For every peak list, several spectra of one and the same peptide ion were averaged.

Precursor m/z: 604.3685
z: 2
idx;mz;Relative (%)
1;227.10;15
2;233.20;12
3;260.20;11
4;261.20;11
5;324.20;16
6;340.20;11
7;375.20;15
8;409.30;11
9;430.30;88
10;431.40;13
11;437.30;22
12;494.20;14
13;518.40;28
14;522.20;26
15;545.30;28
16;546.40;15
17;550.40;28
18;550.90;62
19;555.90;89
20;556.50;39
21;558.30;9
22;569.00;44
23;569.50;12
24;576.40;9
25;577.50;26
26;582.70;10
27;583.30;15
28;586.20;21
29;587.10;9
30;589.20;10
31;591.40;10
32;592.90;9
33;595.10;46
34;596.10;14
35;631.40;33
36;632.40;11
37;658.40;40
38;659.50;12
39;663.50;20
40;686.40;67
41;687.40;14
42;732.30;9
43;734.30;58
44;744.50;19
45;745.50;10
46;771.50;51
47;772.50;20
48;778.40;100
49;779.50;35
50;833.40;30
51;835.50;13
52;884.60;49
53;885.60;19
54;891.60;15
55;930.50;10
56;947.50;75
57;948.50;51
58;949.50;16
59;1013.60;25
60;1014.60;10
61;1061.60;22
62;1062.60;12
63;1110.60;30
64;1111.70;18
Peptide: PPEILIDGLIK
Match confidence: near certain, 99%
Elemental formula: C57H98N12O16
Calculated mass: 1206.7224 Da
Bonds covered: 10 of 10
Protein match: DNA-directed RNA polymerase I subunit rpa49 (rpa49, O14086)
Protein positions: 309-319
Ions assigned: 260.20 (y2); 430.30 (y4); 545.30 (y5); 658.40 (y6); 771.50 (y7); 884.60 (y8); 1013.60 (y9); 1110.60 (y10); 555.90 (y10++); 324.20 (b3); 437.30 (b4); 550.40 (b5); 663.50 (b6); 778.40 (b7); 835.50 (b8); 1061.60 (b10); 930.50 (b9-H2O); 409.30 (a4); 595.10 (prec-H2O++); 431.40 (y4 isotope); 659.50 (y6 isotope); 772.50 (y7 isotope); 779.50 (b7 isotope); 885.60 (y8 isotope); 1014.60 (y9 isotope); 1062.60 (b10 isotope); 1111.70 (y10 isotope)

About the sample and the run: Sample source (organism): Schizosaccharomyces pombe. Fragmentation type: CID. MS2 resolution: low (0.5 m/z tolerance).